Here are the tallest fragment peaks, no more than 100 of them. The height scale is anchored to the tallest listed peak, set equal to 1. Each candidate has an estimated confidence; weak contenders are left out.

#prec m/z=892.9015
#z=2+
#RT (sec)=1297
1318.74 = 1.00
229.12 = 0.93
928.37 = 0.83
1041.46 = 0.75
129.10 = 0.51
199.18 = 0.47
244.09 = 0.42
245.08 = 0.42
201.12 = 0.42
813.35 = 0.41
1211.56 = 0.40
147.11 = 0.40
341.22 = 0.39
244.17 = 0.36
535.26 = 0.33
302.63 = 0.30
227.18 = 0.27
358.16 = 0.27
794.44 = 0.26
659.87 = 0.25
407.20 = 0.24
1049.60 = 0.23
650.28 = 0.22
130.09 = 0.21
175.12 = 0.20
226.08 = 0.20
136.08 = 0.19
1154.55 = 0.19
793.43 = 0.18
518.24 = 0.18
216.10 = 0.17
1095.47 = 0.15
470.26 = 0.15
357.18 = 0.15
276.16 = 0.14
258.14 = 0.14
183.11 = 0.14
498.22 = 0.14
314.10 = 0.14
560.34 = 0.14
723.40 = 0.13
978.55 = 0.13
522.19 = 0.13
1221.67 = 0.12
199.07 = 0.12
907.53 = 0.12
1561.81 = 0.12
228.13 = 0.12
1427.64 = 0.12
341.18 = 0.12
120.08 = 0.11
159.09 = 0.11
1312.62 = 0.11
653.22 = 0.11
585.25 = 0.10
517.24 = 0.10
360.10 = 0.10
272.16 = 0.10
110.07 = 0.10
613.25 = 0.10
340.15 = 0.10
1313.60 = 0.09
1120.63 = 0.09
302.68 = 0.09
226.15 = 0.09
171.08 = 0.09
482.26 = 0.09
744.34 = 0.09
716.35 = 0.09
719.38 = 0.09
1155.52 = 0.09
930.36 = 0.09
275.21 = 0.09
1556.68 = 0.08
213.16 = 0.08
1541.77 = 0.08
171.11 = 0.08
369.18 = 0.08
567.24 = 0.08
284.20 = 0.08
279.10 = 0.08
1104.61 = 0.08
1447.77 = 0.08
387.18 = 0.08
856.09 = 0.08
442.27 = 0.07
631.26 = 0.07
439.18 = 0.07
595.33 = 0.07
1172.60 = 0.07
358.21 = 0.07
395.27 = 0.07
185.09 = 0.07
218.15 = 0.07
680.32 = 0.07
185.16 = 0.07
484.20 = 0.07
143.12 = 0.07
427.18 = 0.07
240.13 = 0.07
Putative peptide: LDES[Formyl]TGLIDYDQMEK
ID confidence: fair
Could also be: LDEST[Formyl]GLIDYDQMEK, speculative
Positional isomers that this scan does not fully resolve.
Protein match: Serine hydroxymethyltransferase (LOC100843106, I1GNI8) | Location: 199-213 | Organism: Brachypodium distachyon | Neutral mass: 1783.788 Da
Assignments, assuming the first:
b2	229.12
y7	928.37
y8	1041.46
y1-H2O	129.10
a2	201.12
y6	813.35
y10	1211.56
y1	147.11
y4	535.26
b3	358.16
y3	407.20
y5	650.28
y1-NH3	130.09
immonium Y	136.08
y9	1154.55
y2	276.16
y2-H2O	258.14
int(DYDQ)	522.19
y12	1427.64
y11	1312.62
y4-H2O	517.24
int(DES[Formyl])	360.10
int(TGL)	272.16
b6-H2O	613.25
b3-H2O	340.15
b7	744.34
a7	716.35
y13	1556.68
int(GLI)	284.20
b6	631.26

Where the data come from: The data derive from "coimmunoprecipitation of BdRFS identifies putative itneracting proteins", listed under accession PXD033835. The material is from Brachypodium distachyon. Experimental condition: material: leaf; health: healthy; extract: co-immunoprecipitation eluate, in-gel trypsin digest. Digested with trypsin. These are HCD spectra acquired on Q Exactive HF.